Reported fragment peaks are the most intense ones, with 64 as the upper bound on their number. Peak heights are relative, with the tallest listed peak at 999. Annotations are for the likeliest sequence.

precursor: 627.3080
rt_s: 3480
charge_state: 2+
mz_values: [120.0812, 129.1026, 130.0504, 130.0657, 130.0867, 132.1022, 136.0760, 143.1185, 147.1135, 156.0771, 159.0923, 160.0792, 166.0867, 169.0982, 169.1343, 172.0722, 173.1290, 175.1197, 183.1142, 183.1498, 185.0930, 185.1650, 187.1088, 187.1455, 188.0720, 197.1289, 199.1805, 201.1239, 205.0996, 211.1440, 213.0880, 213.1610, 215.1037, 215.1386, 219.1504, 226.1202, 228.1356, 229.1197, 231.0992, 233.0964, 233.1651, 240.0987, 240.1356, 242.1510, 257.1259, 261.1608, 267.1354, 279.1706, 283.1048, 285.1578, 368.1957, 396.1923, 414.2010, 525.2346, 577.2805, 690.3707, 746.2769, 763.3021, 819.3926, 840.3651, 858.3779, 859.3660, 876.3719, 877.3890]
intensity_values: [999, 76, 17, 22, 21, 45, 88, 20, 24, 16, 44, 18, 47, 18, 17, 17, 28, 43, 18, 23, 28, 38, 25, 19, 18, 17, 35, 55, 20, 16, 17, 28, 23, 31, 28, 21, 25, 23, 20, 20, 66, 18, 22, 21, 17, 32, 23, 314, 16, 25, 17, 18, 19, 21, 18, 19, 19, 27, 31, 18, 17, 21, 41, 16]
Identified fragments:
* 132.1022 = y1 +L
* 279.1706 = y2 +F
* 233.0964 = b2 +MT
* 763.3021 = b7
* 876.3719 = b8 +L
* 261.1608 = y2-H2O
* 858.3779 = b8-H2O
* 205.0996 = a2
* 172.0722 = internal GN
* 185.1650 = internal LV-CO
* 213.0880 = internal TE-H2O
* 213.1610 = internal LV
* 228.1356 = internal NL
* 231.0992 = internal TE
* 285.1578 = internal GNL
* 414.2010 = internal EGNL
* 120.0812 = immonium F
Proposed peptide: MTTEEGNLVFL
Match confidence: 99%
Competing matches: none found
Modifications: none
Elemental formula: C55H88N12O19S
Monoisotopic mass: 1252.6009 Da
Precursor error: +0.4 ppm
Explained intensity: 57%
Bonds covered: 5 of 10
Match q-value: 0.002
Taxon: Mus musculus
Precursor neutral mass: 1252.601 Da
Cleavage: one end was not made by the enzyme
Residues the ladder does not order: M1-T2, T3-N7

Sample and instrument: Material from Mus musculus was analysed. The protein sample was treated with trypsin for digestion. MS2 spectra: HCD, acquired on Q Exactive HF.